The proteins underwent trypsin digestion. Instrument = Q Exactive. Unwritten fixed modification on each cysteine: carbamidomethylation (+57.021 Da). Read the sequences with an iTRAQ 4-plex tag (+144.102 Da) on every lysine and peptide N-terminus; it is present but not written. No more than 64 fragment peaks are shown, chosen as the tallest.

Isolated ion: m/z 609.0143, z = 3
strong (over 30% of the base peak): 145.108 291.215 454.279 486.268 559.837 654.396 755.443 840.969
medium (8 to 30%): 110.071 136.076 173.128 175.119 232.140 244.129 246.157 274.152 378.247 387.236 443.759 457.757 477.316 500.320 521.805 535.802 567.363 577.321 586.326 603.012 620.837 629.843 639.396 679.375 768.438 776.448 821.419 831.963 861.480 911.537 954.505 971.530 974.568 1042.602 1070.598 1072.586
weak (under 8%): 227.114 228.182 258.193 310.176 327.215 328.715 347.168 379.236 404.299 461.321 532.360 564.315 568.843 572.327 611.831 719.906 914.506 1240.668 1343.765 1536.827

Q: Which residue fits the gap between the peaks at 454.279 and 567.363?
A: Observed 113.084, residue mass 113.084, matched to leucine or isoleucine (L/I).

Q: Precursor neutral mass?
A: Using (m/z − 1.00728) × 3, the mass is 1824.021 Da.

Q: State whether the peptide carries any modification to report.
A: Negative.

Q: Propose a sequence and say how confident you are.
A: ELIREEGVTSLYK, probability 0.99

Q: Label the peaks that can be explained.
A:
ion	m/z
y1	291.22
y2	454.28
y3	567.36
y4	654.40
y5	755.44
y7	911.54
y11^2	719.91
y12^2	776.45
b1	274.15
b2	387.24
b3	500.32
b4^2	328.72
b6	914.51
b6^2	457.76
b7	971.53
b7^2	486.27
b8	1070.60
b8^2	535.80
b9^2	586.33
b10^2	629.84
b4-NH3	639.40
b5-NH3	768.44
b7-NH3	954.51
b9-H2O^2	577.32
b10-H2O	1240.67
b10-H2O^2	620.84
a1	246.16
a8	1042.60
p-H2O^3	603.01
imm Y	136.08
whole tag	145.11

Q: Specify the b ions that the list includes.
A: b1, b2, b3, b4, b6, b7, b8, b9 and b10.

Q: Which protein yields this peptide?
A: Mitochondrial carnitine/acylcarnitine carrier protein (Slc25a20, Q9Z2Z6), residues 255 to 267.

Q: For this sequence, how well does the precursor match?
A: Error in ppm: -1.4 (calculated m/z 609.0152).

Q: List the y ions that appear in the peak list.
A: y1, y2, y3, y4, y5, y7, y11 and y12.